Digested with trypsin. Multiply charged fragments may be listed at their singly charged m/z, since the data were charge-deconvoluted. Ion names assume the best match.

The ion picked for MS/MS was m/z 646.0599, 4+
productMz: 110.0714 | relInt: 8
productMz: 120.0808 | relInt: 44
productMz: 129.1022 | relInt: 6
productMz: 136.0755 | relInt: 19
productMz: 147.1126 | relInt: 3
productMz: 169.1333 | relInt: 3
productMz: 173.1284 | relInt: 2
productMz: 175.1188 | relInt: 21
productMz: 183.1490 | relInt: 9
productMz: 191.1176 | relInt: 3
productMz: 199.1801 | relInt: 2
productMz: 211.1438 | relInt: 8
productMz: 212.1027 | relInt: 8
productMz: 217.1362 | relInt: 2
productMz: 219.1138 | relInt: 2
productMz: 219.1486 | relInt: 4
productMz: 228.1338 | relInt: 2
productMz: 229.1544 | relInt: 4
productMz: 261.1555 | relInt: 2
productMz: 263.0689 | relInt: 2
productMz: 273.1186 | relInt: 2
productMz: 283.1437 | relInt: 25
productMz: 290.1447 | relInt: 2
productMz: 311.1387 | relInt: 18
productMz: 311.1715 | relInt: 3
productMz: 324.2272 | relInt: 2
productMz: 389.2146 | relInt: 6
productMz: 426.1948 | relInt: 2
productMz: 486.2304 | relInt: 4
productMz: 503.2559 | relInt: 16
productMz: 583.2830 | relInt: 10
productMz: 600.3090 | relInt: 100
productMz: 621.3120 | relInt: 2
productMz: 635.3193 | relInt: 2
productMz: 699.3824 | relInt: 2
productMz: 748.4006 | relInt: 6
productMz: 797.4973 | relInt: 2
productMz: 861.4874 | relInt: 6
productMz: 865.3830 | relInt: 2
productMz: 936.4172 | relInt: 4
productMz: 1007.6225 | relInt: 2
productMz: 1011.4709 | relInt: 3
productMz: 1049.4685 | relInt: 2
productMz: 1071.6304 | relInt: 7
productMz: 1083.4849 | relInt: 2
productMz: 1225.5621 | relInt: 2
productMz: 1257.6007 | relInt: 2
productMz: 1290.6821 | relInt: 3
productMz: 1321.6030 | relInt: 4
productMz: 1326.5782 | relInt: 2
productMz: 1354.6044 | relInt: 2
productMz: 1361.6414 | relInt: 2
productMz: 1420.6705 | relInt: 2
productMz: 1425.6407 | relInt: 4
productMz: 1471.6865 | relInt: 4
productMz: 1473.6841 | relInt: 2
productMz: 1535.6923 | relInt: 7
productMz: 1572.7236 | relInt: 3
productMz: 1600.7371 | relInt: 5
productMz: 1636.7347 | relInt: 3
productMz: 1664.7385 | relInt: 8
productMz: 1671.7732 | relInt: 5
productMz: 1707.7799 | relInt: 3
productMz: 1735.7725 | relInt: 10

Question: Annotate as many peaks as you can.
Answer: 175.1188 is y1; 290.1447 is y2; 389.2146 is y3; 503.2559 is y4; 600.3090 is y5; 699.3824 is y6; 311.1387 is b2; 1321.6030 is b10; 1420.6705 is b11; 1535.6923 is b12; 1664.7385 is b13; 1735.7725 is b14; 273.1186 is y2-NH3; 486.2304 is y4-NH3; 583.2830 is y5-NH3; 1257.6007 is b10-CH4SO; 1600.7371 is b13-CH4SO; 1671.7732 is b14-CH4SO; 283.1437 is a2; 1636.7347 is a13; 1707.7799 is a14; 191.1176 is int. AF-CO; 212.1027 is int. PN; 219.1138 is int. AF; 263.0689 is int. DM[Oxidation]; 311.1715 is int. VPN; 426.1948 is int. PNVD; 621.3120 is int. PTWHV; 110.0714 is immonium H; 120.0808 is immonium F; 136.0755 is immonium Y

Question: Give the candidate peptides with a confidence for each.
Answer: YFVDM[Oxidation]KPTWHVDEAFVPNVDR, very strong, 98%

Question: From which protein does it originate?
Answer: Mitochondrial-processing peptidase subunit alpha (LOC118262297, A0A9R0CU18, Spodoptera frugiperda), residues 278 to 298; the same sequence is also encoded elsewhere (other genes: 1).

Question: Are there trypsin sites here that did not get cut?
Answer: Count: 0.

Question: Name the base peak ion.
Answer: m/z 600.3090 is labelled y5, which refers to the last 5 residues (PNVDR), charge 1+.

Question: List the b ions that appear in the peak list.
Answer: b2, b10, b11, b12, b13 and b14.